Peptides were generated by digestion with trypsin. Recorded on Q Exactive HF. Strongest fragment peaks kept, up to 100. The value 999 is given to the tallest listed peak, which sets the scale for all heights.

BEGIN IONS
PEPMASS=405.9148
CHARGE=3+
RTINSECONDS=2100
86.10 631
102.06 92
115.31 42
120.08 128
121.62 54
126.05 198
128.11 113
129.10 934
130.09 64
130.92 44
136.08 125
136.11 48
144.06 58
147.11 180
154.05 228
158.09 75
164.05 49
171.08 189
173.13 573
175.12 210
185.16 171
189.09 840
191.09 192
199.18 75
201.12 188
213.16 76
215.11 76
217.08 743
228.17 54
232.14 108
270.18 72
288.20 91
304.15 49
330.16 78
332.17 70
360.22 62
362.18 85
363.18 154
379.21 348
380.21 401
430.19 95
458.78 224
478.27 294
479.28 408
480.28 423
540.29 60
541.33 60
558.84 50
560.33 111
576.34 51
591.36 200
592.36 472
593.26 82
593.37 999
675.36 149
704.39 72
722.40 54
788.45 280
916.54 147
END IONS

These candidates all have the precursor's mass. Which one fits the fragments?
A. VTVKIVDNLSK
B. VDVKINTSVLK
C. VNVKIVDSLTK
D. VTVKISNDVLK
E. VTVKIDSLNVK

Result: E, VTVKIDSLNVK. The b and y ions that match come to 7 for A, 2 for B, 2 for C, 7 for D and 9 for E.

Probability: 99%
Fragment ions:
* 86.10 = L/I immonium
* 129.10 = y1-H2O
* 130.09 = y1-NH3
* 147.11 = y1
* 173.13 = a2
* 201.12 = b2
* 228.17 = y2-H2O
* 360.22 = y3
* 430.19 = DSLN internal
* 458.78 = y8 2+
* 558.84 = y10 2+
* 560.33 = y5
* 675.36 = y6
* 788.45 = y7
* 916.54 = y8